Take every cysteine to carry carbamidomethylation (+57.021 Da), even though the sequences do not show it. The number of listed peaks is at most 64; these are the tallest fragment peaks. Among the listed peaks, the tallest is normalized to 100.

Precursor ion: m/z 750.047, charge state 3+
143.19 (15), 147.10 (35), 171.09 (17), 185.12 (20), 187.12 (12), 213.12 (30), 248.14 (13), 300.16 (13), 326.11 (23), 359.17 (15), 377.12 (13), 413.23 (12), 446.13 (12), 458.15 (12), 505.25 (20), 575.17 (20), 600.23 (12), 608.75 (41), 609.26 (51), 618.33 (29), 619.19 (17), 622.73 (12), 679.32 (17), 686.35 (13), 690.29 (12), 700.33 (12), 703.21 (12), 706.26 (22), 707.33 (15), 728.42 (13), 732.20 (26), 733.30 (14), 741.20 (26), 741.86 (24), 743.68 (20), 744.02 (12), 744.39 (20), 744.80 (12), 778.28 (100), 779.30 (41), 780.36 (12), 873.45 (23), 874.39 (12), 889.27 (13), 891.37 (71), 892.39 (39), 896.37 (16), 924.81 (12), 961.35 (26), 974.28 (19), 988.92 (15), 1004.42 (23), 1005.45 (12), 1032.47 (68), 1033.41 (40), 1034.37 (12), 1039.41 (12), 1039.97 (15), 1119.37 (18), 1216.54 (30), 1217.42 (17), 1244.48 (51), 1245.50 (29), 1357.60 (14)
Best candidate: GLDW(kyn)VKEEAPDILCLQETK
Confidence: high
Modified residues: oxidation to kynurenine on W4
Intensity explained: 61%
Protein's organism: Mus musculus
Neutral mass: 2247.119 Da
Stretches of unproven order: G1-L2, D3-V5
Peak identities:
143.19 15 ?
147.10 35 y1
171.09 17 b2
185.12 20 ?
187.12 12 ?
213.12 30 ?
248.14 13 y2
300.16 13 ?
326.11 23 ?
359.17 15 ?
377.12 13 y3
413.23 12 ?
446.13 12 y7++
458.15 12 b4-H2O
505.25 20 y4
575.17 20 b5
600.23 12 ?
608.75 41 ?
609.26 51 y10++
618.33 29 y5
619.19 17 ?
622.73 12 b11++
679.32 17 b12++
686.35 13 b6-NH3
690.29 12 ?
700.33 12 ?
703.21 12 b6
706.26 22 ?
707.33 15 ?
728.42 13 ?
732.20 26 ?
733.30 14 ?
741.20 26 ?
741.86 24 ?
743.68 20 ?
744.02 12 p-H2O+++
744.39 20 ?
744.80 12 ?
778.28 100 y6
779.30 41 y6 iso1
780.36 12 ?
873.45 23 ?
874.39 12 ?
889.27 13 ?
891.37 71 y7
892.39 39 y7 iso1
896.37 16 ?
924.81 12 ?
961.35 26 b8
974.28 19 ?
988.92 15 ?
1004.42 23 y8
1005.45 12 y8 iso1
1032.47 68 b9
1033.41 40 b9 iso1
1034.37 12 ?
1039.41 12 ?
1039.97 15 y17++
1119.37 18 y9
1216.54 30 y10
1217.42 17 y10 iso1
1244.48 51 b11
1245.50 29 b11 iso1
1357.60 14 b12

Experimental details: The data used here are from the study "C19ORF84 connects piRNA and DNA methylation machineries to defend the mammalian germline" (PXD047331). The sample was taken from Mus musculus. Protease used: trypsin. The instrument was Orbitrap Fusion Lumos, and the fragmentation method was HCD. The fragment scans are low resolution (about ±0.5 m/z).